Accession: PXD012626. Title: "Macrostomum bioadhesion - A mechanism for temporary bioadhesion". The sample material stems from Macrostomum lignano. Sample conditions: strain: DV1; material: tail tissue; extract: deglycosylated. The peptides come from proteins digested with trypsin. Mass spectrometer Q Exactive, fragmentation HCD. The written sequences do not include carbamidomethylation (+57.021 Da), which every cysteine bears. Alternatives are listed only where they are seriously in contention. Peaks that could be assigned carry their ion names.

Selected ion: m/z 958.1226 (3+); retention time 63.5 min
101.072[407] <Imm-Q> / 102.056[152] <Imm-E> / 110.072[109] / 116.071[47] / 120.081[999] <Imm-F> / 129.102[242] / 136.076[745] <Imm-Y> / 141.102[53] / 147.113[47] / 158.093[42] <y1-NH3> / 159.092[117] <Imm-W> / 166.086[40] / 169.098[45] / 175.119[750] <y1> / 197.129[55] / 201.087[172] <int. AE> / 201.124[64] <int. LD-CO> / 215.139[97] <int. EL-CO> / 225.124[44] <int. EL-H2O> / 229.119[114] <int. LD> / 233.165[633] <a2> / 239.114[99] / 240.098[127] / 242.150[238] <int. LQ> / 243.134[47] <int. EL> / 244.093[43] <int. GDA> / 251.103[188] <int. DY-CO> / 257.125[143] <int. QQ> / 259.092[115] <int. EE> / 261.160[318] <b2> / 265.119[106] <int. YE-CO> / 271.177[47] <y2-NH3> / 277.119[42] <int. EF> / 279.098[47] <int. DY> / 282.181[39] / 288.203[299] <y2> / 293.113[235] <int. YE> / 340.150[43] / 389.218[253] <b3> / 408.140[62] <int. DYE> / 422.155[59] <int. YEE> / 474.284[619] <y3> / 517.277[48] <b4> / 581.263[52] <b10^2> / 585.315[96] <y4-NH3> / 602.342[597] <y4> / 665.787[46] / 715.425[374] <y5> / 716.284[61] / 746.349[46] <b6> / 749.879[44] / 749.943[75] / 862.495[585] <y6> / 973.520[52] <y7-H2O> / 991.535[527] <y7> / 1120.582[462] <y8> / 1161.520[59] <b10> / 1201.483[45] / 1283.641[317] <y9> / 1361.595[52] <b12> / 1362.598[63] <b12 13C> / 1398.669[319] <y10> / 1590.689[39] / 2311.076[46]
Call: FLQQNDKDGDAELDYEEFLQWIR
ID confidence: near certain, 99%
PTMs: none; Bonds covered: 16 of 22; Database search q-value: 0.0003; Measured neutral mass: 2871.346 Da